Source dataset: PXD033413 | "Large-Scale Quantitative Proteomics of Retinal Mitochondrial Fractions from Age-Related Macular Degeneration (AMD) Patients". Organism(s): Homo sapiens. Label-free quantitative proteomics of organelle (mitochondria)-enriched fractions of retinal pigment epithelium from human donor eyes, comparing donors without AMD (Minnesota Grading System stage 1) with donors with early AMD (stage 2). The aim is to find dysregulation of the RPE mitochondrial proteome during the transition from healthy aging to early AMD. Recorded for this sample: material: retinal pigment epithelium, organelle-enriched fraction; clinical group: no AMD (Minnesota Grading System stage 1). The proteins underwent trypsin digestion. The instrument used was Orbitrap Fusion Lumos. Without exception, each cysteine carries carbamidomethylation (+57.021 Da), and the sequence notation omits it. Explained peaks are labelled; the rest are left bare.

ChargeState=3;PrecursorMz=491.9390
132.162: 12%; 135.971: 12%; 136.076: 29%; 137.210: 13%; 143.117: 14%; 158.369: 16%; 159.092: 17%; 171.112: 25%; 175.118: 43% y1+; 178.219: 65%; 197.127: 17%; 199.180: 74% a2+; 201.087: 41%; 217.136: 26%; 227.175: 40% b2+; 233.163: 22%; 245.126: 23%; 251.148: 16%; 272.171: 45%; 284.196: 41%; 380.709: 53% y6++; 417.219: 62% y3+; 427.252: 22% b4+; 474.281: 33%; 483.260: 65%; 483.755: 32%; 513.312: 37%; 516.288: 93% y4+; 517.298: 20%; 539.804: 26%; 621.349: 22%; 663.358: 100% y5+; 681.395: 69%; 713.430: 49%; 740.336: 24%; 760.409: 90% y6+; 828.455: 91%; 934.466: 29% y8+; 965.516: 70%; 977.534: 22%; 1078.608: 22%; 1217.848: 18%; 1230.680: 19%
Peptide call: LLAELSSPFVNQR
Match confidence: confident, 99%
Next best: nothing close
Elemental formula: C66H108N18O20
Calculated monoisotopic mass: 1472.7987 Da
Precursor error: -2.4 ppm
Share of listed intensity explained: 37%
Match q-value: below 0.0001
Measured neutral mass: 1472.795 Da
Probably co-isolated: LGLLLHDSIQIPR/3 at m/z 492.30, with 171.112 (b2+); 272.171 (y2+); 284.196 (b3+); 513.312 (y4+); 713.430 (y6+); 828.455 (y7+); 965.516 (y8+)